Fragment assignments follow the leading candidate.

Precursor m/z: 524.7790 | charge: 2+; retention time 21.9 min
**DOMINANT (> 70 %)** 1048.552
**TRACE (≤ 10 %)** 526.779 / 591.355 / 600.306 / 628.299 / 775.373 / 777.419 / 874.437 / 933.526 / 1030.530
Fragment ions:
  591.36 y5
  777.42 y7 +GE
  933.53 y8 +R
  628.30 b6
  775.37 b7 +F
  874.44 b8 +V
  600.31 a6
  1048.55 prec
Top candidate: DRGEGLFVR 0.90
Precursor mass error: -2.6 ppm
Matched intensity: 96%
Backbone bonds with an ion: 6 of 8
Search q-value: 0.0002
Protein's organism: Caulobacter vibrioides
Observed mass: 1047.543 Da
Residues the ladder does not order: G3-E4, G5-L6

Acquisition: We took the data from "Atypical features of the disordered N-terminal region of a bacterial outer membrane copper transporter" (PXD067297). In terms of species, the sample is from Caulobacter vibrioides NA1000. Recorded for this sample: strain: NA1000; medium: PYE. The peptides come from proteins digested with trypsin. Acquisition was done on timsTOF Pro.